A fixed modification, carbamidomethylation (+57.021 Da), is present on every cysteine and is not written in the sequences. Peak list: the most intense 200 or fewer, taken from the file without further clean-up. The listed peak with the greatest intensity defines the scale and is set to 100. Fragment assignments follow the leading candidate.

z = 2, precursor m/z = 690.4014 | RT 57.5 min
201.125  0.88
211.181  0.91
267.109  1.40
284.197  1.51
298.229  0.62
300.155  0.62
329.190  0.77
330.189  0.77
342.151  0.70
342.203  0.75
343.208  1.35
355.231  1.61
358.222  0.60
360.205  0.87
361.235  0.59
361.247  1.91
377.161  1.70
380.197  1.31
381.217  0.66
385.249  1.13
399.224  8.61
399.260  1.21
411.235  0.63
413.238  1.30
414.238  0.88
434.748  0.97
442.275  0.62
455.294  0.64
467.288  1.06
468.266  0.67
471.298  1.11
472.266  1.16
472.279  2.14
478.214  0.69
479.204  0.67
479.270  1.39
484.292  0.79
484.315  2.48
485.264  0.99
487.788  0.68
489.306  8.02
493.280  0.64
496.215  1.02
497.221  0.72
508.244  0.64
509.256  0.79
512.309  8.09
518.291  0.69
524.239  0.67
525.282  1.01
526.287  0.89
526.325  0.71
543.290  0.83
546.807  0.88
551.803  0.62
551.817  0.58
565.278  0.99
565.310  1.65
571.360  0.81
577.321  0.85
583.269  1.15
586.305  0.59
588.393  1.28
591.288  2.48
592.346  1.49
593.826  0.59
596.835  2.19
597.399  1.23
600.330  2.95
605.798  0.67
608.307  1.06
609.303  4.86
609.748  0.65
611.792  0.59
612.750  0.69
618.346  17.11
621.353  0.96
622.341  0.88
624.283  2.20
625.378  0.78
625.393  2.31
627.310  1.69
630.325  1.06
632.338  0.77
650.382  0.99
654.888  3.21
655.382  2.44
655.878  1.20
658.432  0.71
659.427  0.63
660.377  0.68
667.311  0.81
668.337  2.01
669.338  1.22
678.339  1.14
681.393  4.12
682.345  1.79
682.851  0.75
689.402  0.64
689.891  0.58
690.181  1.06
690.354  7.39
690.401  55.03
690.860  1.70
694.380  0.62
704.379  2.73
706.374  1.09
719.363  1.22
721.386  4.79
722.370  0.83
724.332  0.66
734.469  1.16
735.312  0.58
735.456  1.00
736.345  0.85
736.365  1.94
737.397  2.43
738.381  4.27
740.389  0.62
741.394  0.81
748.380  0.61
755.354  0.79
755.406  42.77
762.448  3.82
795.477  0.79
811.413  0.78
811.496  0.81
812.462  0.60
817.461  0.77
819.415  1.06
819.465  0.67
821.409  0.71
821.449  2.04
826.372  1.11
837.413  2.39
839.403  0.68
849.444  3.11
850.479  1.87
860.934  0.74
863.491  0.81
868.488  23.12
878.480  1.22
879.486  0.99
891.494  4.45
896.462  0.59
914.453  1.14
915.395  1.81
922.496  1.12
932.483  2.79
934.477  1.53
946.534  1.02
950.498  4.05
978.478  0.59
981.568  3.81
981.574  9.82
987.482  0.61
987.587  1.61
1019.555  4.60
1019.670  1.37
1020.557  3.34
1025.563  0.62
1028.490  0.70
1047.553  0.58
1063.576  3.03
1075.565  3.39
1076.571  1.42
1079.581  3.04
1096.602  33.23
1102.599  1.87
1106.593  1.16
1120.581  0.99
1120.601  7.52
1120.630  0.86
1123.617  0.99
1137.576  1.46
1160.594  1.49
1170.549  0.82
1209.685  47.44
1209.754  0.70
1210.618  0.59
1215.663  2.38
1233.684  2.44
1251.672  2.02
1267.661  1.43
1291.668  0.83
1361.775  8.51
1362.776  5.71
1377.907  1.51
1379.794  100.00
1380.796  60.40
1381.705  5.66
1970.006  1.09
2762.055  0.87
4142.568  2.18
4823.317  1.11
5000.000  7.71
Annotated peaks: 361.247 (y3 +TLK), 489.306 (y4 +Q), 618.346 (y5 +E), 755.406 (y6 +H), 868.488 (y7 +L), 434.748 (y7^2), 981.574 (y8 +L), 1096.602 (y9 +D), 1209.685 (y10 +L), 284.197 (b3 +AVL), 399.224 (b4 +D), 512.309 (b5 +L), 625.393 (b6 +L), 762.448 (b7 +H), 891.494 (b8 +E), 1019.555 (b9 +Q), 1120.601 (b10 +T), 1233.684 (b11 +L), 471.298 (y4-18), 472.279 (y4-17), 600.330 (y5-18), 737.397 (y6-18), 738.381 (y6-17), 850.479 (y7-18), 1079.581 (y9-17), 596.835 (y10-17^2), 381.217 (b4-18), 1102.599 (b10-18), 551.803 (b10-18^2), 484.315 (a5), 597.399 (a6), 681.393 (prec-18^2), 690.401 (prec^2), 1379.794 (prec), 267.109 (internal-HE), 342.203 (internal-LDL), 493.280 (internal-LLHE), 496.215 (internal-HEQT), 1020.557 (b9 M+1), 1380.796 (prec M+1)
Peptide: AVLDLLHEQTLK 0.99
Mass error: +4.5 ppm; Intensity explained: 69%; Observed mass: 1378.788 Da

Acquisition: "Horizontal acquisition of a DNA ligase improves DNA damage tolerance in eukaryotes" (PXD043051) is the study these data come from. Taxonomy: Adineta vaga. Recorded for this sample: material: whole animal soluble protein extract. Digestion protease: trypsin. Mass spectrometer: timsTOF Pro.